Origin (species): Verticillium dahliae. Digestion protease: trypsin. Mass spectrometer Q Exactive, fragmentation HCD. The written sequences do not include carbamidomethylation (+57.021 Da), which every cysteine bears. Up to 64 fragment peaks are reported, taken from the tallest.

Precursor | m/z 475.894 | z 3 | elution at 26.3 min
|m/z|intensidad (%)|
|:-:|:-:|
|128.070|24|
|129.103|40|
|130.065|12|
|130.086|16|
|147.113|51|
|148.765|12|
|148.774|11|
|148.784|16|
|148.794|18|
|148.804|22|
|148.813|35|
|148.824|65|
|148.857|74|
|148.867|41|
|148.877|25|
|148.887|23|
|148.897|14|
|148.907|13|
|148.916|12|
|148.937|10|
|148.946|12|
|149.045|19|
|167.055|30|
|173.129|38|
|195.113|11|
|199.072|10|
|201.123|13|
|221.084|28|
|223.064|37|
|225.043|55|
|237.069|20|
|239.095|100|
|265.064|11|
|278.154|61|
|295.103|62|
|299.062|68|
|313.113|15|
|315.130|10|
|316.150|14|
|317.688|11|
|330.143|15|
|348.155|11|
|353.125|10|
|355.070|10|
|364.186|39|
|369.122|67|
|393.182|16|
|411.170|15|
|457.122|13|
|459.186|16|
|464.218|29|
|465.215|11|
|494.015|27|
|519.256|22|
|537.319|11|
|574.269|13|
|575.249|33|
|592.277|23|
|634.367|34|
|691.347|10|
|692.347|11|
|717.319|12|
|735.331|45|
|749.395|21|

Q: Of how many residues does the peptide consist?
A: Length: 12 residues.

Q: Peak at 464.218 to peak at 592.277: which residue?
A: They sit 128.059 apart, and that matches glutamine (Q) (residue mass 128.059).

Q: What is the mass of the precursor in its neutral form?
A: Neutral mass = 3 × (m/z − 1.00728) = 1424.660 Da.

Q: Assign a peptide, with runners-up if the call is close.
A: KFQDSEVQADMK
Confidence: secure

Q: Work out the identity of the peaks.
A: 147.113 [y1+] | 278.154 [y2+] | 393.182 [y3+] | 464.218 [y4+] | 592.277 [y5+] | 691.347 [y6+] | 519.256 [b4+] | 735.331 [b6+] | 129.103 [y1-H2O+] | 130.086 [y1-NH3+] | 574.269 [y5-H2O+] | 575.249 [y5-NH3+] | 717.319 [b6-H2O+]

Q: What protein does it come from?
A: Hsp70-like protein (BJF96_g302, A0A2J8E5I6), residues 78 to 89.

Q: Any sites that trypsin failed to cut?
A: Number missed: 1, directly after K1.

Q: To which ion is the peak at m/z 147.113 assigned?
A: You are looking at y1+ at m/z 147.113, which corresponds to the last residue (K), charge 1+.